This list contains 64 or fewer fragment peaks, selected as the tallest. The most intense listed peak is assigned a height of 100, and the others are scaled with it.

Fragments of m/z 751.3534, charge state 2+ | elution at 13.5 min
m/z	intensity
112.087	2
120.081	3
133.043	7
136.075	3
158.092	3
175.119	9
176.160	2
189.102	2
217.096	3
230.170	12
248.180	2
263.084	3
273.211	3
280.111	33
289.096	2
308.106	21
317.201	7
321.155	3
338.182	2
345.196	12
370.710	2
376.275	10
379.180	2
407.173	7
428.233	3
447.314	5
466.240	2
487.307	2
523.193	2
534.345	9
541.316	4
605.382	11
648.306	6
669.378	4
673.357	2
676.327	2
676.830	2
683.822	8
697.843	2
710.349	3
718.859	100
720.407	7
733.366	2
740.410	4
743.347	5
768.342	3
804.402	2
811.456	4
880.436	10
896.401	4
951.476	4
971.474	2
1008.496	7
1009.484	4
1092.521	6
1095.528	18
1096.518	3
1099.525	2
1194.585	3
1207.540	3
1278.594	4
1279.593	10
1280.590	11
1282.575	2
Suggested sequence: C(+57.02)FVSGAC(+57.02)DASAK(+229.16)
Probability: 99%
Theoretical neutral mass: 1500.6904 Da; Matched intensity: 39%; Bond coverage: 10 of 11; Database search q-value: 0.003; Neutral mass: 1500.692 Da; Stretches of unproven order: C1-F2
Fragment annotation: 120.081 -> Imm-F, 133.043 -> a(1)+, 230.170 -> whole tag, 280.111 -> a(2)+, 289.096 -> internal GAC(+57.02), 308.106 -> b(2)+, 376.275 -> y(1)+, 379.180 -> a(3)+, 407.173 -> b(3)+, 447.314 -> y(2)+, 534.345 -> y(3)+, 605.382 -> y(4)+, 720.407 -> y(5)+, 880.436 -> y(6)+, 951.476 -> y(7)+, 1008.496 -> y(8)+, 1095.528 -> y(9)+, 1194.585 -> y(10)+

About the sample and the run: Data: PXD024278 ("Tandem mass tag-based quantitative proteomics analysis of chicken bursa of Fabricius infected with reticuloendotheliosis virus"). The sample was sourced from Gallus gallus. Experimental condition: strain: specific-pathogen-free chicken; material: bursa of Fabricius; fraction: 5. Digestion was done with trypsin. The instrument in this experiment was Q Exactive Plus; ions were fragmented by HCD.